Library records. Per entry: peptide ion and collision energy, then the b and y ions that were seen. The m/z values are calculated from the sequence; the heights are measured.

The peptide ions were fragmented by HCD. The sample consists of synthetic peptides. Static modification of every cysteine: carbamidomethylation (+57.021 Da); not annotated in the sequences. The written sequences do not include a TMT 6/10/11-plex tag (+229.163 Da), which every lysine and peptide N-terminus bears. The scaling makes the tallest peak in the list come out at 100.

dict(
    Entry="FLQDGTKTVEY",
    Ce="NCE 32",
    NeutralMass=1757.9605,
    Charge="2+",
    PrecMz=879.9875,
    peakList=[(377.239, 50, "b_1"), (490.323, 32, "b_2"), (618.381, 25, "b_3"), (624.871, 33, "b_7++"), (675.395, 51, "b_8++"), (724.929, 57, "b_9++"), (733.408, 100, "b_4"), (789.451, 95, "b_10++"), (790.430, 9, "b_5"), (868.498, 12, "y_5"), (891.477, 9, "b_6"), (969.545, 5, "y_6"), (1026.567, 65, "y_7"), (1141.594, 19, "y_8"), (1248.735, 2, "b_7"), (1269.652, 19, "y_9"), (1349.783, 1, "b_8"), (1382.736, 25, "y_10")]
)

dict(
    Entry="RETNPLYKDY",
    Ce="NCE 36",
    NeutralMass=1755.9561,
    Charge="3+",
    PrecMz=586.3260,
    peakList=[(182.081, 9, "y_1"), (193.639, 3, "b_1++"), (258.161, 4, "b_2++"), (297.108, 2, "y_2"), (308.684, 4, "b_3++"), (365.706, 32, "b_4++"), (414.232, 63, "b_5++"), (470.774, 36, "b_6++"), (514.287, 4, "y_6++"), (515.314, 5, "b_2"), (552.306, 12, "b_7++"), (616.362, 5, "b_3"), (654.366, 49, "y_3"), (730.405, 39, "b_4"), (817.429, 100, "y_4"), (827.457, 3, "b_5"), (930.513, 17, "y_5"), (940.541, 13, "b_6"), (1027.566, 25, "y_6"), (1103.605, 8, "b_7"), (1141.609, 2, "y_7"), (1242.657, 2, "y_8")]
)

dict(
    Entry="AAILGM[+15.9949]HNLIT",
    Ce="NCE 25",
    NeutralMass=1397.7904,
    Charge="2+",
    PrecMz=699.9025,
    peakList=[(470.268, 6, "b_7++"), (485.328, 2, "b_3"), (527.289, 55, "b_8++"), (583.831, 100, "b_9++"), (597.336, 2, "y_5"), (598.413, 2, "b_4"), (640.373, 60, "b_10++"), (655.434, 2, "b_5"), (802.469, 3, "b_6"), (939.528, 1, "b_7")]
)

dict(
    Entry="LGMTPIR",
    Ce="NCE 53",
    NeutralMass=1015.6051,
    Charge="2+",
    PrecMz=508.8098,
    peakList=[(175.119, 90, "y_1"), (288.203, 3, "y_2"), (343.254, 32, "b_1"), (385.256, 18, "y_3"), (400.276, 100, "b_2"), (486.303, 3, "y_4"), (531.316, 69, "b_3"), (617.344, 1, "y_5"), (632.364, 18, "b_4"), (674.365, 4, "y_6")]
)

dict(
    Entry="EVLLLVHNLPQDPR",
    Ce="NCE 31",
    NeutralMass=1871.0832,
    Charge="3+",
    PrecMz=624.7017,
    peakList=[(175.119, 5, "y_1"), (272.172, 100, "y_2"), (359.213, 1, "b_1"), (458.281, 2, "b_2"), (488.752, 3, "y_8++"), (517.334, 15, "b_7++"), (571.365, 4, "b_3"), (574.355, 44, "b_8++"), (612.310, 10, "y_5"), (630.898, 31, "b_9++"), (684.449, 10, "b_4"), (725.394, 3, "y_6"), (743.453, 2, "b_11++"), (797.533, 16, "b_5"), (800.967, 62, "b_12++"), (839.437, 7, "y_7"), (896.602, 17, "b_6"), (976.496, 3, "y_8"), (1033.661, 2, "b_7"), (1147.704, 2, "b_8"), (1260.788, 3, "b_9")]
)

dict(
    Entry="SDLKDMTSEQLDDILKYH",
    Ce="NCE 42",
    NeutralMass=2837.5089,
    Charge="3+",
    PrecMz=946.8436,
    peakList=[(156.077, 89, "y_1"), (317.202, 11, "b_1"), (319.140, 19, "y_2"), (432.229, 65, "b_2"), (451.787, 5, "y_5++"), (509.300, 100, "y_6++"), (545.313, 13, "b_3"), (574.823, 11, "b_6++"), (625.347, 16, "b_7++"), (668.863, 12, "b_8++"), (676.398, 29, "y_3"), (733.384, 32, "b_9++"), (789.482, 19, "y_4"), (797.413, 26, "b_10++"), (853.955, 6, "b_11++"), (902.571, 17, "b_4"), (911.466, 9, "y_13++"), (968.982, 34, "y_14++"), (1017.598, 31, "b_5"), (1025.524, 5, "b_14++"), (1132.620, 7, "y_7"), (1147.609, 5, "y_15++"), (1148.639, 4, "b_6"), (1465.761, 6, "b_9")]
)

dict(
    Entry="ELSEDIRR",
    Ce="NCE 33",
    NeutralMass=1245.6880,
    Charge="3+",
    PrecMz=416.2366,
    peakList=[(166.114, 2, "y_2++"), (175.119, 17, "y_1"), (222.656, 100, "y_3++"), (280.169, 7, "y_4++"), (331.220, 3, "y_2"), (359.213, 13, "b_1"), (388.206, 2, "y_6++"), (444.304, 4, "y_3"), (444.749, 5, "y_7++"), (472.297, 10, "b_2"), (536.795, 2, "b_7++"), (559.331, 7, "y_4"), (688.374, 5, "y_5"), (803.398, 29, "b_5")]
)

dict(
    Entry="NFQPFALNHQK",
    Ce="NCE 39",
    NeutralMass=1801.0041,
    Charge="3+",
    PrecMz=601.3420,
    peakList=[(321.200, 23, "y_3++"), (344.213, 20, "b_1"), (376.276, 54, "y_1"), (378.222, 5, "y_4++"), (434.764, 3, "y_5++"), (470.282, 3, "y_6++"), (491.282, 27, "b_2"), (504.334, 58, "y_2"), (543.817, 1, "y_7++"), (592.343, 8, "y_8++"), (619.340, 100, "b_3"), (641.393, 22, "y_3"), (649.846, 3, "b_9++"), (713.875, 1, "b_10++"), (716.393, 2, "b_4"), (755.436, 14, "y_4"), (863.461, 15, "b_5"), (868.520, 5, "y_5"), (934.498, 18, "b_6"), (939.557, 4, "y_6"), (1047.583, 6, "b_7"), (1086.626, 1, "y_7"), (1161.625, 5, "b_8")]
)